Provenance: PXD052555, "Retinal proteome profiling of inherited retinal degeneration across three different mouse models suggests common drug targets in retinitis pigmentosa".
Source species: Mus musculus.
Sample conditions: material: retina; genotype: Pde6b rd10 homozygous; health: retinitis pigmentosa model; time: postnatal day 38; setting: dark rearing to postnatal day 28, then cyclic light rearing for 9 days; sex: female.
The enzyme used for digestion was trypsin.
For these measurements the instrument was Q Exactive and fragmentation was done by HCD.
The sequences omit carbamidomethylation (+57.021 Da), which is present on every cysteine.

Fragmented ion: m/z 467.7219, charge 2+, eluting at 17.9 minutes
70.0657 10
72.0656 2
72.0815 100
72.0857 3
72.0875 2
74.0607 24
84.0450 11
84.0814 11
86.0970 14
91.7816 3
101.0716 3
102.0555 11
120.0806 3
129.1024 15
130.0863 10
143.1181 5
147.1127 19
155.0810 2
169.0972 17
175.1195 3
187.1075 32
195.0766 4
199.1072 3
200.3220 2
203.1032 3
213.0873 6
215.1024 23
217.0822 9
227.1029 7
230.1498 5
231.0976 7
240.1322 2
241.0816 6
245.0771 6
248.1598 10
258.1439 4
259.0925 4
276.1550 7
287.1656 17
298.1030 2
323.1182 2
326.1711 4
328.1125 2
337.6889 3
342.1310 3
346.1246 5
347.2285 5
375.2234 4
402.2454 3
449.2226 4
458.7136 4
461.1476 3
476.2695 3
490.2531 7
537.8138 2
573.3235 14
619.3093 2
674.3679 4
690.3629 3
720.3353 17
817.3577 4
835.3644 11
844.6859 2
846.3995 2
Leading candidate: VDTEDVEK [99%]
Modifications: none
Chemical formula: C38H63N9O18
Calculated monoisotopic mass: 933.4291 Da
Precursor mass error: +0.2 ppm
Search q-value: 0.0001
Protein: SUMO-activating enzyme subunit 1 (Sae1, Q9R1T2)
Residues: 114-121
Protein's organism: Mus musculus
Peak assignments:
70.0657 10 ?
72.0656 2 ?
72.0815 100 imm V
72.0857 3 ?
72.0875 2 ?
74.0607 24 imm T
84.0450 11 imm E-H2O
84.0814 11 imm K-NH3
86.0970 14 ?
91.7816 3 ?
101.0716 3 ?
102.0555 11 imm E
120.0806 3 ?
129.1024 15 y1-H2O
130.0863 10 y1-NH3
143.1181 5 ?
147.1127 19 y1
155.0810 2 ?
169.0972 17 ?
175.1195 3 ?
187.1075 32 a2
195.0766 4 ?
199.1072 3 ?
200.3220 2 ?
203.1032 3 TE-CO internal
213.0873 6 TE-H2O internal
215.1024 23 b2
217.0822 9 DT internal
227.1029 7 ?
230.1498 5 ?
231.0976 7 TE internal
240.1322 2 ?
241.0816 6 ?
245.0771 6 ED internal
248.1598 10 ?
258.1439 4 y2-H2O
259.0925 4 ?
276.1550 7 y2
287.1656 17 ?
298.1030 2 ?
323.1182 2 ?
326.1711 4 ?
328.1125 2 DTE-H2O internal
337.6889 3 ?
342.1310 3 ?
346.1246 5 DTE internal
347.2285 5 ?
375.2234 4 y3
402.2454 3 ?
449.2226 4 ?
458.7136 4 p-H2O^2
461.1476 3 DTED internal
476.2695 3 ?
490.2531 7 y4
537.8138 2 ?
573.3235 14 ?
619.3093 2 ?
674.3679 4 ?
690.3629 3 ?
720.3353 17 y6
817.3577 4 y7-H2O
835.3644 11 y7
844.6859 2 ?
846.3995 2 ?
Another precursor seems to contribute: EETPEVTK, charge 2, m/z 466.73; its peaks: y2 248.1598 | b2 259.0925 | y3 347.2285 | y4 476.2695 | y5 573.3235 | y6 674.3679